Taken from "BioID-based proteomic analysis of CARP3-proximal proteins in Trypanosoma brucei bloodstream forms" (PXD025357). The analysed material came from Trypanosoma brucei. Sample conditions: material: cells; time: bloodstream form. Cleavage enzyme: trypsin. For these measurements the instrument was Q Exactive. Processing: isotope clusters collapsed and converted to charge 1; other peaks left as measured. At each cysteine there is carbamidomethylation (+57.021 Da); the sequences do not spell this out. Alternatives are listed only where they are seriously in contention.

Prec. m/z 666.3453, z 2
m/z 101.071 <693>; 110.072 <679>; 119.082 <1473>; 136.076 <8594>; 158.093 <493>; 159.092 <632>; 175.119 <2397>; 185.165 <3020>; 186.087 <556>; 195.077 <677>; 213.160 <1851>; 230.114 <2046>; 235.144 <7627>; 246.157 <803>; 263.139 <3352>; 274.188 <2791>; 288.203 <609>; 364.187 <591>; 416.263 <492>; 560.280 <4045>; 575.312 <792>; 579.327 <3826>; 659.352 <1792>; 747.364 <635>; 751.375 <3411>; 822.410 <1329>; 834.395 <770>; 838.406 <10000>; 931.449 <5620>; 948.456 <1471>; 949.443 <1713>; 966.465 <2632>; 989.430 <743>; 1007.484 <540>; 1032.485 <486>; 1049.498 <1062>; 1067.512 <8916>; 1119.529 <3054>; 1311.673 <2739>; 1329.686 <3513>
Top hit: IVSTPSGDSVDVR
P(correct): 99%
Chemical formula: C55H94N16O22 | Theoretical neutral mass: 1330.6729 Da | Bonds covered: 7 of 12 | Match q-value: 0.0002 | Protein match: MPN domain-containing protein (Tb08.29O9.280, Q580G6) | Residues: 185-197 | Residues the ladder does not order: I1-V2, S3-T4, G7-D8, S9-D11
Peak labels: 931.449 = y_9; 1119.529 = y_11; 185.165 = a_2; 274.188 = y_2; 175.119 = y_1; 213.160 = b_2; 575.312 = y_5; 834.395 = y_8; 747.364 = y_7; 158.093 = y_1-NH3